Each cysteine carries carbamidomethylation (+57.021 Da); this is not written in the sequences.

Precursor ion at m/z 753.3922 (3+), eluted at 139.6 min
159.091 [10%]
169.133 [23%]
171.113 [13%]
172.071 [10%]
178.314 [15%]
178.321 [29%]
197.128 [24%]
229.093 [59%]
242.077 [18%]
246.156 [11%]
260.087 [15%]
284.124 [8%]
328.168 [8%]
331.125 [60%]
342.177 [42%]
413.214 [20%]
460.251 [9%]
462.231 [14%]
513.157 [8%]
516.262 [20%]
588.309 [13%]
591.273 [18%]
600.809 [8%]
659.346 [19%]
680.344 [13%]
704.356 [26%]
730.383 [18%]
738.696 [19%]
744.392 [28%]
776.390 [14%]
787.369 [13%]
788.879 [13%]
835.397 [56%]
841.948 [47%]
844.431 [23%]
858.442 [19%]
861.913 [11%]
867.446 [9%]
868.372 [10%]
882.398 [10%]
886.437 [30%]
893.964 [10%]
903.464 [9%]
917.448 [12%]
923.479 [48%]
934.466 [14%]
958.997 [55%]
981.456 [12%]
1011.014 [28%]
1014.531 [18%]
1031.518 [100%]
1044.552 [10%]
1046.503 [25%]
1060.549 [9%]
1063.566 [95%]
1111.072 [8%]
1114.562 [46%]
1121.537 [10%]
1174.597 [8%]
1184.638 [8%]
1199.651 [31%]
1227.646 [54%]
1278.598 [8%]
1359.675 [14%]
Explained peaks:
  246.156 y2
  462.231 y4
  591.273 y5
  704.356 y6
  835.397 y7
  934.466 y8
  1031.518 y9
  516.262 y9++
  841.948 y15++
  923.479 y16++
  958.997 y17++
  172.071 b2
  229.093 b3
  342.177 b4
  413.214 b5
  1114.562 b11
  1227.646 b12
  1199.651 a12
  169.133 int PV-CO
  171.113 int GL
  197.128 int PV
  328.168 int PVM
Shortlist: {"[Carbamyl]-GAGLAYPIRDGIPVMLESEAR": "85%"}
Modified residues: carbamylation on the N-terminus
Calculated mass: 2257.1525 Da
Mass error: +1.0 ppm
Bonds covered: 13 of 20
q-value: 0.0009
Neutral mass: 2257.155 Da
Residues the ladder does not order: G1-A2, P7-G11, S18-E19, A20-R21

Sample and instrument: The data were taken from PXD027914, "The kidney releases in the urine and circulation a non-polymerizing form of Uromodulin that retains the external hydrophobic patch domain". Recorded for this sample: organism: Homo sapiens; method: Orbitrap Fusion Lumos, trypsin digest, EThcD. Proteins were proteolysed with trypsin. Fragmentation mode: HCD.